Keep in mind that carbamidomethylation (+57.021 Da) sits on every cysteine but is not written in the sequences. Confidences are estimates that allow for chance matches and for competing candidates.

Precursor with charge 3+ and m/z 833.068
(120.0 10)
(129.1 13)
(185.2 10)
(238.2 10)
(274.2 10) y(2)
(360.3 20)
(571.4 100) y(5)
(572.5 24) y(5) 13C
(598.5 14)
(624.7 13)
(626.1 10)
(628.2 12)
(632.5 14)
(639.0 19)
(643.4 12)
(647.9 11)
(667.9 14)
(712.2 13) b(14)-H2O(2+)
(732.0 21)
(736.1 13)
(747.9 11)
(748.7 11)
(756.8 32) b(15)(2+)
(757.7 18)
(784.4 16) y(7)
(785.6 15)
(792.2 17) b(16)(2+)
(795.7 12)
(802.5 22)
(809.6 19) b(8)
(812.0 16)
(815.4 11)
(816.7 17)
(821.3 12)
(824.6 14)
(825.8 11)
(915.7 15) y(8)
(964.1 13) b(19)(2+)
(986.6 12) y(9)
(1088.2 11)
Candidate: HGLSQTGQM[Oxidation]SPATQAAMNVPAEVR (0.80); else HGLSQTGQMSPATQAAM[Oxidation]NVPAEVR (0.05)
Protein match: L,D-transpeptidase family protein (KEC54_08040, A0A1P8QIM4); Protein positions: 139-162; Observed mass: 2496.182 Da

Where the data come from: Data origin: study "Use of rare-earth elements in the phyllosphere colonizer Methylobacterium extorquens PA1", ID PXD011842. The origin of the sample is Methylorubrum extorquens PA1. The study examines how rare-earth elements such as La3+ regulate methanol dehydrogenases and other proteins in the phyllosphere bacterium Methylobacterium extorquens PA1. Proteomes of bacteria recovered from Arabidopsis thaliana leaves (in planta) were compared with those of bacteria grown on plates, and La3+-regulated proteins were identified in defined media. Experimental condition: strain: PA1; material: bacterial cells. Digestion enzyme: trypsin. MS2 spectra: HCD, acquired on Orbitrap Fusion. Fragment masses are of low resolution, good to about 0.5 m/z.